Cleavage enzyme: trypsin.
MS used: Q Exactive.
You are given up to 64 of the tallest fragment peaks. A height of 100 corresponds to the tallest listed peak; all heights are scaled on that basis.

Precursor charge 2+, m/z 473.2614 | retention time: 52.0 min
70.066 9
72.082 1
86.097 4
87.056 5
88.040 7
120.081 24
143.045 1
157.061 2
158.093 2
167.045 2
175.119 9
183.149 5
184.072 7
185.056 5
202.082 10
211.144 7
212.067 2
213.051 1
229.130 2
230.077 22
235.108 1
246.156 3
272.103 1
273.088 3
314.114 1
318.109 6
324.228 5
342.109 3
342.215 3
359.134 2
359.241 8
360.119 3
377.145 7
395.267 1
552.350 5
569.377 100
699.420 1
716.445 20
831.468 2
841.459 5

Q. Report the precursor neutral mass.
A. With 1.00728 as the proton mass, (m/z − 1.00728) × 2 = 944.508 Da.

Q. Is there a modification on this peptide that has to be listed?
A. No.

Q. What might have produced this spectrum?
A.
1. NDFPLLAR [almost certain]

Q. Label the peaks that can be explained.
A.
70.066,P immonium
86.097,L/I immonium
87.056,a1+
88.040,D immonium
120.081,F immonium
158.093,y1-NH3+
175.119,y1+
183.149,int(PL-CO)
202.082,a2+
211.144,int(PL)
212.067,b2-H2O+
213.051,b2-NH3+
229.130,y2-NH3+
230.077,b2+
246.156,y2+
324.228,int(PLL)
342.215,y3-NH3+
359.134,b3-H2O+
359.241,y3+
360.119,b3-NH3+
377.145,b3+
395.267,int(PLLA)
552.350,y5-NH3+
569.377,y5+
699.420,y6-NH3+
716.445,y6+
831.468,y7+

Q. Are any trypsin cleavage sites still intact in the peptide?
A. There are none.

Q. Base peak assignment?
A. Peak m/z 569.377 -> y5+: the last 5 residues (PLLAR), charge 1+.